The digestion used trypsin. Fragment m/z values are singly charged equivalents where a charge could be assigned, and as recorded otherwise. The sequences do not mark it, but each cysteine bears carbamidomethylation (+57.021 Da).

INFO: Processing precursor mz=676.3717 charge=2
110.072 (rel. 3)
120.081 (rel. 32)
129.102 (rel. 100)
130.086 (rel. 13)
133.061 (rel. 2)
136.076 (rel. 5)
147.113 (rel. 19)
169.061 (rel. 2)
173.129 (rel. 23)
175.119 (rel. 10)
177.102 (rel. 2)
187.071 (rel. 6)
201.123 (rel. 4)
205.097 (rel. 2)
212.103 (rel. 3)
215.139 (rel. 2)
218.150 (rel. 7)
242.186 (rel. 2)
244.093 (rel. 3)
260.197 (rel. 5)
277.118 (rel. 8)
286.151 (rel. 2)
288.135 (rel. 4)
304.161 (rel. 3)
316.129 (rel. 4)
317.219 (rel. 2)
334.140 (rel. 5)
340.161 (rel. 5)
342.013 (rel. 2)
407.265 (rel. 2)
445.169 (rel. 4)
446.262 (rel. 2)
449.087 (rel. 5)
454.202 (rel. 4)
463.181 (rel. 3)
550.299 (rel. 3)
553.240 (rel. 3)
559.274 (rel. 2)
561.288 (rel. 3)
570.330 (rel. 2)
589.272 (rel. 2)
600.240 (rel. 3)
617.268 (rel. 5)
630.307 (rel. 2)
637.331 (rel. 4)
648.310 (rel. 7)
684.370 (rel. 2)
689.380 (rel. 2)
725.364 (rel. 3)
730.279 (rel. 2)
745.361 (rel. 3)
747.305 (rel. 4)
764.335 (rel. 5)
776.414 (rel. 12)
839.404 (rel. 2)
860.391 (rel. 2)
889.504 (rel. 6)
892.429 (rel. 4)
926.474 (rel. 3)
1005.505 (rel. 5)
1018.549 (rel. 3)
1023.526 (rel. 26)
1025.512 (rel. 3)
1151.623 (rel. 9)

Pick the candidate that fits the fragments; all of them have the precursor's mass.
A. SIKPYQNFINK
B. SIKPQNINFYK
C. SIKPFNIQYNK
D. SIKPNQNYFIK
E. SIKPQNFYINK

The peptide is SIKPNQNYFIK (D).

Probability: 99%
Ions assigned:
y1 +K: 147.113
y2 +I: 260.197
y3 +F: 407.265
y4 +Y: 570.330
y5 +N: 684.370
y7 +NQ: 926.474
y8 +P: 1023.526
y9 +K: 1151.623
b2 +SI: 201.123
y1-H2O: 129.102
y1-NH3: 130.086
y2-H2O: 242.186
a2: 173.129
internal PNQ: 340.161
internal PNQN: 454.202
internal QNYF: 553.240
internal PNQNY: 617.268
internal PNQNYF: 764.335
imm. F: 120.081
imm. Y: 136.076